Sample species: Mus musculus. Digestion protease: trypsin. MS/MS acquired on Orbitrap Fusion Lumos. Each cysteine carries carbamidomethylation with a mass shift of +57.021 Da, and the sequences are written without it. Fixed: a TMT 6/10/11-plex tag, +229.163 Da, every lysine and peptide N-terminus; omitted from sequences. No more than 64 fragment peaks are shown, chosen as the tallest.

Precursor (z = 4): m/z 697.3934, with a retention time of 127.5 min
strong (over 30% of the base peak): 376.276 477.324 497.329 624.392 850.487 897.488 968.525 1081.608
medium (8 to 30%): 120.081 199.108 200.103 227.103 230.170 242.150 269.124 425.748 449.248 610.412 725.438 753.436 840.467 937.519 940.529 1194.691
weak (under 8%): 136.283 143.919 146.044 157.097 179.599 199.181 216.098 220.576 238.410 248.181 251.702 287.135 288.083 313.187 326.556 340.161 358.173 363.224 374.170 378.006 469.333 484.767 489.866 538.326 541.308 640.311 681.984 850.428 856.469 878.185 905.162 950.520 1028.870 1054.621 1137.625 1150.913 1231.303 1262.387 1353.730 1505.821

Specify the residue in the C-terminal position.
Lysine (K).

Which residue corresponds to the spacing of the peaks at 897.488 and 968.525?
Here the gap is 71.037, a match for alanine (A) with its residue mass of 71.037.

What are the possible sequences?
GPLLDDGALLQAVSAGAASPEFTK [0.99]

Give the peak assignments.
mz,ion
120.08,imm(F)
199.11,internal-PE-CO
200.10,internal-QA
216.10,internal-SAG
227.10,internal-PE
230.17,cleaved tag
242.15,internal-LQ
287.14,internal-SAGA
288.08,internal-DDG
313.19,internal-LQA
374.17,internal-PEF
376.28,y1
425.75,y5²⁺
469.33,a3
477.32,y2
497.33,b3
610.41,b4
624.39,y3
725.44,b5
753.44,y4
840.47,b6
850.49,y5
897.49,b7
937.52,y6
940.53,a8
950.52,b8-H2O
968.53,b8
1081.61,b9
1194.69,b10